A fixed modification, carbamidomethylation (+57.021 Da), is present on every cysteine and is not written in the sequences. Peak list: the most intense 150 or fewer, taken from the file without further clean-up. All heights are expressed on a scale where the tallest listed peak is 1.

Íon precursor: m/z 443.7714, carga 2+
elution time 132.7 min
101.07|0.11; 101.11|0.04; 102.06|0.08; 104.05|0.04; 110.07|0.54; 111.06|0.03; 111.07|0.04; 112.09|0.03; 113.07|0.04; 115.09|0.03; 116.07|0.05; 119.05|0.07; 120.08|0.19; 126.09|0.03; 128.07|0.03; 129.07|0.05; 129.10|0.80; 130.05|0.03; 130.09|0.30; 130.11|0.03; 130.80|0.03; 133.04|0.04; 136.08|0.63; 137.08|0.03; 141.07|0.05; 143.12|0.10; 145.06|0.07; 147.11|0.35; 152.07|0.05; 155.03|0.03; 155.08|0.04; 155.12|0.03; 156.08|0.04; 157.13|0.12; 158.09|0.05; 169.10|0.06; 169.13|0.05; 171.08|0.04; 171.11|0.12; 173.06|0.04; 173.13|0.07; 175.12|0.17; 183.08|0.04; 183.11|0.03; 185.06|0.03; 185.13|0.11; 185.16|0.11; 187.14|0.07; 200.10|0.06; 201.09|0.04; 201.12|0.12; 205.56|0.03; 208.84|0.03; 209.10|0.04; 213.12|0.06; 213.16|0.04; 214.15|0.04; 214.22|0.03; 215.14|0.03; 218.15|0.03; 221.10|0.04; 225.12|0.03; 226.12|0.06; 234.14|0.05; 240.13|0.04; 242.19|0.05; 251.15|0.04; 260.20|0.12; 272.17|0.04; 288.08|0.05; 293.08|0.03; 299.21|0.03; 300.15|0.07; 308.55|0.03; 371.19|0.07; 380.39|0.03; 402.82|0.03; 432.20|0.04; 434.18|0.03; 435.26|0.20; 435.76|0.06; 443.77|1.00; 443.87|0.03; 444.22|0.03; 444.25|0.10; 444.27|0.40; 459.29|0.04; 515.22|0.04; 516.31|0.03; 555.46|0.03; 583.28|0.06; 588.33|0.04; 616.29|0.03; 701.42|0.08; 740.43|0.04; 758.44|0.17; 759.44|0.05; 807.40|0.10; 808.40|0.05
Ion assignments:
imm. Q 101.07
a1 101.11
imm. E 102.06
y1-H2O 129.10
y1-NH3 130.09
y1-H2O M+1 130.11
y1 147.11
b2-NH3 169.10
y2-H2O 242.19
y2 260.20
b3 299.21
internal GLE 300.15
internal GLEA 371.19
parent-NH3^2 435.26
parent-NH3^2 M+1 435.76
parent^2 443.77
y4 459.29
y5 588.33
y6 701.42
b7 740.43
y7 758.44
y7 M+1 759.44
Candidate sequences:
1) KGLEAQIK | 99%
Mods: none
Molecular formula: C39H71N11O12
Share of listed intensity explained: 41%
Backbone bonds with an ion: 6 of 7
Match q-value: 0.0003
Neutral mass: 885.528 Da
Residues the ladder does not order: A5-Q6

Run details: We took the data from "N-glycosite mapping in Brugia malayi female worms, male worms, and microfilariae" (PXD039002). The sample originates from Brugia malayi. Sample details: material: whole worms; time: adult male; treatment: PNGase F deglycosylation in 18O water; extract: total tryptic peptides (no enrichment). Cleaved with trypsin. Measurements were performed with Q Exactive as the instrument.